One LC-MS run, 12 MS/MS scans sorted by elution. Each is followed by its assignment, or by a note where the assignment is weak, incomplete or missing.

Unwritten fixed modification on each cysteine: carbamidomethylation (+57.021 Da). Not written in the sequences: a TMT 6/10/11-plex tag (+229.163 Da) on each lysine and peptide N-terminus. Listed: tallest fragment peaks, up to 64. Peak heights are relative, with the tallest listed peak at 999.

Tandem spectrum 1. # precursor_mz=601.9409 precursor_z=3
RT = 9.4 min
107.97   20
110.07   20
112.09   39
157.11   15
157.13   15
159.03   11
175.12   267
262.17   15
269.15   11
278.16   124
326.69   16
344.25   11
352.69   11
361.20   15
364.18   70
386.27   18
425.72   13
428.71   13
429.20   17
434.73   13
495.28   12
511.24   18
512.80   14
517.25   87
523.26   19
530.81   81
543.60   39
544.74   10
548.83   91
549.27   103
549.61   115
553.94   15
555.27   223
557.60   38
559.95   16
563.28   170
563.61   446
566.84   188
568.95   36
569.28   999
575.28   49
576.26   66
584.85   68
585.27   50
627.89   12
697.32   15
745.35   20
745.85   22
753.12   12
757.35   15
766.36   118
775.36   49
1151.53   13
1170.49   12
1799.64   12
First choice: RHES[+79.9663]EEGDSHRR (0.99)
Modified residues: phosphorylation on S4
Precursor mass error: -0.2 ppm
Cleavages seen: 7 of 11
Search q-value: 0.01
Organism: Mus musculus
Order not shown by the fragments: S4-E5, G7-D8, S9-R11
Ions assigned:
mz,ion
110.07,imm H
112.09,imm R-NH3
157.11,y1-H2O
175.12,y1
262.17,b2++
269.15,y4-H2O++
278.16,y4++
326.69,b3++
361.20,b4-H3PO4++
364.18,y6++
386.27,b1
425.72,b5-H3PO4++
428.71,y7++
569.28,parent-H3PO4+++
576.26,b8-H3PO4++
766.36,b11-H3PO4++
1151.53,b8-H3PO4

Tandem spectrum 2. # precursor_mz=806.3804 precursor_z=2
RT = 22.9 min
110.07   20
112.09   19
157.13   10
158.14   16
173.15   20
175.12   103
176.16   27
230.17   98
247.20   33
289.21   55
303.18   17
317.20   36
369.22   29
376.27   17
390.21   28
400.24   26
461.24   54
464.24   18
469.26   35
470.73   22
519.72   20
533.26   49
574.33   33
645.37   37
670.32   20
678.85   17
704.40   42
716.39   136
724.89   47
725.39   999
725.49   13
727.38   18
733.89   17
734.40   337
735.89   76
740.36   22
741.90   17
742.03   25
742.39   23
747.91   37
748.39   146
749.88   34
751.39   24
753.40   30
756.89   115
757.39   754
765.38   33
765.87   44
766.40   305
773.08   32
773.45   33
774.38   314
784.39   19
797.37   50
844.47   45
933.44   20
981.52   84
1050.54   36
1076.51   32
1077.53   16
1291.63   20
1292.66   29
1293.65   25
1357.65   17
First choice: SM[+15.9949]S[+79.9663]HQAAIASQR (0.99)
Modified residues: oxidation on M2 and phosphorylation on S3
Precursor mass error: +1.5 ppm
Cleavages seen: 10 of 11
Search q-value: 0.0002
Organism: Mus musculus
Order not shown by the fragments: Q5-A6
Ions assigned:
mz,ion
110.07,imm H
112.09,imm R-NH3
175.12,y1
230.17,cleaved tag
289.21,a1
303.18,y2
317.20,b1
390.21,y3
400.24,b2-CH4SO
461.24,y4
464.24,b2
470.73,b7-H3PO4++
519.72,b7++
533.26,b3-H3PO4
574.33,y5
645.37,y6
670.32,b4-H3PO4
757.39,parent-H3PO4++
774.38,parent-CH4SO++
797.37,parent-H2O++
844.47,y8
981.52,y9
1050.54,y10-H3PO4

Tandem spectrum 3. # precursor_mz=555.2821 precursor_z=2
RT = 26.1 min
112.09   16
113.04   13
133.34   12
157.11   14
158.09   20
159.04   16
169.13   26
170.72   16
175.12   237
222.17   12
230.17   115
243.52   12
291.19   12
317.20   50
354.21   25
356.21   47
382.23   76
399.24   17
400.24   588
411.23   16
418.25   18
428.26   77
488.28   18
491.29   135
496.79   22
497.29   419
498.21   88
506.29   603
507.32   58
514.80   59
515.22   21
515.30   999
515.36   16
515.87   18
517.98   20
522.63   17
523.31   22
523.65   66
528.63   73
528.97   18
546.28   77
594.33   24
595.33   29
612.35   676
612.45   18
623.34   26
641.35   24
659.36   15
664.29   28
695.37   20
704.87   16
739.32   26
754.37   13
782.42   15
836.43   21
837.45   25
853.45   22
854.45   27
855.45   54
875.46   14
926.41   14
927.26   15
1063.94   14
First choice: ST[+79.9663]PSGPVR (0.98)
Modified residues: phosphorylation on T2
Precursor mass error: +1.4 ppm
Cleavages seen: 6 of 7
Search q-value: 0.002
Order not shown by the fragments: P6-V7
Ions assigned:
mz,ion
112.09,imm R-NH3
157.11,y1-H2O
158.09,y1-NH3
175.12,y1
230.17,cleaved tag
317.20,b1
354.21,y3-NH3
400.24,b2-H3PO4
411.23,y4-NH3
428.26,y4
497.29,b3-H3PO4
498.21,b2
506.29,parent-H3PO4++
515.30,y5
546.28,parent-H2O++
594.33,y6-H2O
595.33,y6-NH3
612.35,y6
641.35,b5-H3PO4
664.29,b4-H2O
739.32,b5

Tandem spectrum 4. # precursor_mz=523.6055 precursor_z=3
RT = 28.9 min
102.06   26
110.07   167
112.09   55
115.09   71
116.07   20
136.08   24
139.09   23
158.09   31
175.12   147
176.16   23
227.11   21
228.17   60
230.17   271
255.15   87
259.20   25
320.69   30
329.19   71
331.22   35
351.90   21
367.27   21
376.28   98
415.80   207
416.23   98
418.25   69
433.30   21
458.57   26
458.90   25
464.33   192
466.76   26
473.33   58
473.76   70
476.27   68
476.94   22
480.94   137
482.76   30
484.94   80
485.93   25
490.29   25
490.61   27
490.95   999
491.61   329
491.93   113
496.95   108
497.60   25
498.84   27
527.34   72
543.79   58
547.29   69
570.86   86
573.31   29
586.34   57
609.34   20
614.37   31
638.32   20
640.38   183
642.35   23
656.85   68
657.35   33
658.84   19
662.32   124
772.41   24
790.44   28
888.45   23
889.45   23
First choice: TSS[+79.9663]TSRPASLPR (0.40); or TSSTS[+79.9663]RPASLPR (0.30); or TSST[+79.9663]SRPASLPR (0.15)
Organism: Mus musculus
Ions assigned, assuming the first:
mz,ion
112.09,imm R-NH3
158.09,y1-NH3
175.12,y1
230.17,cleaved tag
255.15,y2-NH3
320.69,y6++
331.22,b1
416.23,b6-H3PO4++
418.25,b2
490.95,parent-H3PO4+++
543.79,b9-H3PO4++
640.38,y6

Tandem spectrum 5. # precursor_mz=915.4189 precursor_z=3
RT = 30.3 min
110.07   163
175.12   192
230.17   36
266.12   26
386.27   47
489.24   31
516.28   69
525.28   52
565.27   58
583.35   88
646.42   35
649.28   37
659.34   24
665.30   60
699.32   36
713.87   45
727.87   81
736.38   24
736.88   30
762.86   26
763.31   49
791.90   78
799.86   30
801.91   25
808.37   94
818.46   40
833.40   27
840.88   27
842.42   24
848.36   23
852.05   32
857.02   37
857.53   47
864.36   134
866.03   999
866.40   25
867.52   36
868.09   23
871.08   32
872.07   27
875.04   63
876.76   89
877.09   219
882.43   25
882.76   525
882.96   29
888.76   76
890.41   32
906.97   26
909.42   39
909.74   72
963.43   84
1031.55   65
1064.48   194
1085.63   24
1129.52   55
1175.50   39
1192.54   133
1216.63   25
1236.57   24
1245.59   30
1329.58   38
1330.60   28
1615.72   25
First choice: RQS[+79.9663]GLYDGQTHQTVTNCAQDR (0.99)
Modified residues: phosphorylation on S3
Precursor mass error: +0.4 ppm
Cleavages seen: 11 of 20
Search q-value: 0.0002
Organism: Mus musculus
Order not shown by the fragments: Q2-D7, G8-T10, A18-D20
Ions assigned:
mz,ion
110.07,imm H
175.12,y1
230.17,cleaved tag
266.12,internal HQ
386.27,b1
489.24,y4
516.28,b7-H3PO4++
565.27,b7++
583.35,b3-H3PO4
649.28,y5
659.34,b10-H3PO4++
665.30,y11++
699.32,b10-H2O++
727.87,b11-H3PO4++
763.31,y6
791.90,b12-H3PO4++
799.86,y14-NH3++
808.37,y14++
840.88,b12++
842.42,b13-H3PO4++
864.36,y7
882.76,parent-H3PO4+++
909.42,parent-H2O+++
909.74,parent-NH3+++
963.43,y8
1031.55,b7-H3PO4
1064.48,y9
1129.52,b7
1175.50,y10-NH3
1192.54,y10
1216.63,b9-H3PO4
1236.57,b20-H3PO4++
1615.72,y14

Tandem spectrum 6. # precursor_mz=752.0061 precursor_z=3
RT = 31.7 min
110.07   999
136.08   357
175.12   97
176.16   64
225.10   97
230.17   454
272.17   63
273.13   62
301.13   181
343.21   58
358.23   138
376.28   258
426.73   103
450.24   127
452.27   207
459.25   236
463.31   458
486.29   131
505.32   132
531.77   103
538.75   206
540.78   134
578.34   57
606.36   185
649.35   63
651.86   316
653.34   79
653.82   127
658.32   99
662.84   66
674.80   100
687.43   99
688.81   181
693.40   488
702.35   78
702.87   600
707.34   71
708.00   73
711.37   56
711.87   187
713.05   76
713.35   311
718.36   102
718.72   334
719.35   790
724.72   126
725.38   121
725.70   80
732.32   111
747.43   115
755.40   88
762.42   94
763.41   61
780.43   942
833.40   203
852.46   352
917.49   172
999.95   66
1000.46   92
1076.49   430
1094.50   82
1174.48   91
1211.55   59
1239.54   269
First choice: QQYS[+79.9663]DQDYHSSTEK (0.99)
Modified residues: phosphorylation on S4
Precursor mass error: -1.2 ppm
Cleavages seen: 10 of 13
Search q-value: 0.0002
Organism: Mus musculus
Order not shown by the fragments: S4-D7
Ions assigned:
mz,ion
110.07,imm H
136.08,imm Y
225.10,internal HS
230.17,cleaved tag
273.13,internal YH-CO
301.13,internal YH
358.23,b1
376.28,y1
450.24,y6-H2O++
459.25,y6++
486.29,b2
505.32,y2
531.77,y7-H2O++
540.78,y7++
606.36,y3
649.35,b3
688.81,b9-H3PO4++
693.40,y4
719.35,parent-H3PO4+++
762.42,y5-H2O
780.43,y5
833.40,b5-H3PO4
917.49,y6
1076.49,b7-H3PO4
1239.54,b8-H3PO4

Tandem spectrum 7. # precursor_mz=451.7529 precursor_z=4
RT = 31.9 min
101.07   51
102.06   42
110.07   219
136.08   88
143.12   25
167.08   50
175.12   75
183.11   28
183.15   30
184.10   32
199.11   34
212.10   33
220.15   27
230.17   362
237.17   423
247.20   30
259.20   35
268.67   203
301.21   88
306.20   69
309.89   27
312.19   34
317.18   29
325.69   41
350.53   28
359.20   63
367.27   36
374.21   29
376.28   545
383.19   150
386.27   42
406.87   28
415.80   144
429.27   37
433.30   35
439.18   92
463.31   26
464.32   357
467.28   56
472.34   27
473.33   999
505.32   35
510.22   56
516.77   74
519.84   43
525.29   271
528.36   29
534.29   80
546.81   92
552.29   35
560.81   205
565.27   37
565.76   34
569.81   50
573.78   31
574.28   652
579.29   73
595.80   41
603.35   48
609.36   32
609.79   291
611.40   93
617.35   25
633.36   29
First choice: RRS[+79.9663]PPEDAIPK (0.99)
Modified residues: phosphorylation on S3
Precursor mass error: +0.8 ppm
Cleavages seen: 5 of 10
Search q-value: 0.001
Organism: Mus musculus
Order not shown by the fragments: R2-D7
Ions assigned:
mz,ion
102.06,imm E
230.17,cleaved tag
237.17,y2++
306.20,b3-H3PO4++
376.28,y1
383.19,b7+++
386.27,b1
406.87,b8+++
439.18,internal PPED
473.33,y2
510.22,internal PPEDA
525.29,b7-H3PO4++
560.81,b8-H3PO4++
565.27,b7-H2O++
565.76,b7-NH3++
574.28,b7++
609.79,b8++
611.40,b3-H3PO4
617.35,b9-H3PO4++

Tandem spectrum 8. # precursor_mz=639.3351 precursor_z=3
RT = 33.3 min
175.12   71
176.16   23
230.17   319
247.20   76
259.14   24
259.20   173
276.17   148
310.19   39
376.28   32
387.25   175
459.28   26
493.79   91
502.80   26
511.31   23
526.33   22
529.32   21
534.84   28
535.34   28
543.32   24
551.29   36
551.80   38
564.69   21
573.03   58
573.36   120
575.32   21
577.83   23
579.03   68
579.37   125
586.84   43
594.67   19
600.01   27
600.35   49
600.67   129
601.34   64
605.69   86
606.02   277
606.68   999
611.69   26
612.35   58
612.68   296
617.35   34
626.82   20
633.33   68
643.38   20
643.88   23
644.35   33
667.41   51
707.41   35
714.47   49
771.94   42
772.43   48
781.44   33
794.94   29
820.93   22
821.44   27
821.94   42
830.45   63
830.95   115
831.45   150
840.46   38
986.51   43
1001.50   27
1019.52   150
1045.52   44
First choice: AKDSGS[+79.9663]VSLQETR (0.70); or AKDSGSVS[+79.9663]LQETR (0.25)
Organism: Mus musculus
Ions assigned, assuming the first:
mz,ion
175.12,y1
230.17,cleaved tag
259.14,y2-NH3
276.17,y2
387.25,b3++
459.28,b5++
493.79,b6-H3PO4++
543.32,b7-H3PO4++
586.84,b8-H3PO4++
606.68,parent-H3PO4+++
626.82,b8-H2O++
633.33,parent-H2O+++
643.38,b9-H3PO4++
707.41,b10-H3PO4++
1045.52,y10-H3PO4

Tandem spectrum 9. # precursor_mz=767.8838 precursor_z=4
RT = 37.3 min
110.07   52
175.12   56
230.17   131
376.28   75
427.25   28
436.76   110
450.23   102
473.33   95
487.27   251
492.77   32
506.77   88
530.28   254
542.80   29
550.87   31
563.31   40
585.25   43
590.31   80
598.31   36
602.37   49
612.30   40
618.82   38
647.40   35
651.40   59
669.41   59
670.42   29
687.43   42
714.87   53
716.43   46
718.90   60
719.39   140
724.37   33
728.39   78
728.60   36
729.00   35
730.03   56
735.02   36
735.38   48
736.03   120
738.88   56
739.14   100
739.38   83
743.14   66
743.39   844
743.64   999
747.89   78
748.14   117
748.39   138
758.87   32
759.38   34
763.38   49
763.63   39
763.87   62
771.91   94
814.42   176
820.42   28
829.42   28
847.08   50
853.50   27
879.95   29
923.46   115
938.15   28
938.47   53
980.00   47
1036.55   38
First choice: NADSRGS[+79.9663]LISTDSGNSLPDRNPEK (0.55); or NADS[+79.9663]RGSLISTDSGNSLPDRNPEK (0.40)
Organism: Mus musculus
Ions assigned, assuming the first:
mz,ion
230.17,cleaved tag
376.28,y1
436.76,y5++
450.23,b7-H3PO4++
506.77,b8-H3PO4++
530.28,b3
542.80,y7++
563.31,b9-H3PO4++
602.37,y3
612.30,b9++
714.87,b12-H3PO4++
719.39,y11-H2O++
728.39,y11++
743.39,parent-H3PO4++++
743.64,parent-H3PO4++++ isotope
763.38,parent-H2O++++
763.63,parent-NH3++++
763.87,parent-NH3++++ isotope
771.91,y12++
820.42,y13-H2O++
829.42,y13++
847.08,y21+++
879.95,y14++
923.46,y15++
980.00,y16++
1036.55,y17++

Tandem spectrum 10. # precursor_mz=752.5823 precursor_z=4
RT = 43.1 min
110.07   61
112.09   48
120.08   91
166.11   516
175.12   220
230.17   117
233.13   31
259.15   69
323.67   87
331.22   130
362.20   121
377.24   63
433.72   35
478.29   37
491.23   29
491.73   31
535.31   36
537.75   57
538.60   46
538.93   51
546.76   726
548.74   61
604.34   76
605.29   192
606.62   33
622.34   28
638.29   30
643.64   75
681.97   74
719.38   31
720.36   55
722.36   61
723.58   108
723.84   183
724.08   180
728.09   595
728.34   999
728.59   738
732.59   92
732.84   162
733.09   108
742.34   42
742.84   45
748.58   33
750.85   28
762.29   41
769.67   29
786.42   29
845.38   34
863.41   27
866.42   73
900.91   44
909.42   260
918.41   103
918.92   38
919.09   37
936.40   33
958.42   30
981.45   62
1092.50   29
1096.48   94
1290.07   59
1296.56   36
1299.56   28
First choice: FTGS[+79.9663]FDDDAEIHRDPYGEEADRR (0.98)
Modified residues: phosphorylation on S4
Precursor mass error: +0.6 ppm
Cleavages seen: 14 of 22
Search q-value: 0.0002
Organism: Mus musculus
Order not shown by the fragments: S4-D6, A9-E10, H12-R13, P15-E18, A20-D21
Ions assigned:
mz,ion
110.07,imm H
112.09,imm R-NH3
120.08,imm F
166.11,y2++
175.12,y1
230.17,cleaved tag
259.15,y4++
323.67,y5++
331.22,y2
377.24,b1
478.29,b2
535.31,b3
537.75,y9-H2O++
538.60,y13+++
538.93,y13+++ isotope
546.76,y9++
604.34,b4-H3PO4
605.29,y15+++
643.64,y16+++
681.97,y17+++
728.09,parent-H3PO4++++
728.34,parent-H3PO4++++ isotope
728.59,parent-H3PO4++++ 2nd isotope
742.34,y12-NH3++
742.84,y12-NH3++ isotope
750.85,y12++
863.41,y14-NH3++
866.42,b6-H3PO4
900.91,b13++
909.42,b14-H3PO4++
958.42,b14++
981.45,b7-H3PO4
1092.50,y9
1096.48,b8-H3PO4
1290.07,b21-H3PO4++
1296.56,b10-H3PO4

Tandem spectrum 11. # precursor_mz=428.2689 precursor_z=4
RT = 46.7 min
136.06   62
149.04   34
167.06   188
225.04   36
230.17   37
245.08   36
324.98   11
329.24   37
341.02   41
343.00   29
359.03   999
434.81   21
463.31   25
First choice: LPAKLS[+79.9663]VSK (0.75); or LPAKLSVS[+79.9663]K (0.15)
Organism: Mus musculus
Ions assigned, assuming the first:
mz,ion
230.17,cleaved tag
434.81,b4++
463.31,y2

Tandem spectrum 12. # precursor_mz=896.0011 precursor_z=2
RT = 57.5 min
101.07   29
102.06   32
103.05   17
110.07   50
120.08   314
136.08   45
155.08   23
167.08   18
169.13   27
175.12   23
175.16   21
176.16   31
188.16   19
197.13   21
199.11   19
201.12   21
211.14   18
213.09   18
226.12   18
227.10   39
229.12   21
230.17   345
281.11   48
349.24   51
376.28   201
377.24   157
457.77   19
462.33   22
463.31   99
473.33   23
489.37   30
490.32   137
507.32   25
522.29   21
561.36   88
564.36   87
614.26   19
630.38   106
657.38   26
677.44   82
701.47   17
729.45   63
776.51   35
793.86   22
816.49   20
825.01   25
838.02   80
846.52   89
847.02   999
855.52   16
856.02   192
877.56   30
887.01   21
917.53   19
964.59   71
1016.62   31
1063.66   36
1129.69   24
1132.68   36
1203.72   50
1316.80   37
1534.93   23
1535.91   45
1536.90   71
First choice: FLAS[+79.9663]VSTVLTSK (0.45); or FIAS[+79.9663]VSTVLTSK (0.45)
Ions assigned, assuming the first:
mz,ion
120.08,imm F
201.12,internal TV
230.17,cleaved tag
349.24,a1
376.28,y1
377.24,b1
463.31,y2
490.32,b2
561.36,b3
564.36,y3
630.38,b4-H3PO4
677.44,y4
729.45,b5-H3PO4
776.51,y5
816.49,b6-H3PO4
847.02,parent-H3PO4++
877.56,y6
887.01,parent-H2O++
917.53,b7-H3PO4
964.59,y7
1063.66,y8
1129.69,b9-H3PO4
1132.68,y9-H3PO4
1203.72,y10-H3PO4
1316.80,y11-H3PO4

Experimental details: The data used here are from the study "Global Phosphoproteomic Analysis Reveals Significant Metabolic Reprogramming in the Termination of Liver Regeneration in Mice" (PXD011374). Sample organism: Mus musculus. Liver lysed in 8 M urea, reduced, alkylated and trypsin-digested. Peptides TMT-labelled and pooled, fractionated by high-pH reverse-phase HPLC into 12 fractions, IMAC phosphopeptide enrichment, then LC-MS/MS on a Q Exactive Plus. Experimental condition: material: liver; extract: phosphopeptides (IMAC enrichment). Proteolysis was carried out with trypsin. Mass spectrometer Q Exactive Plus, fragmentation HCD.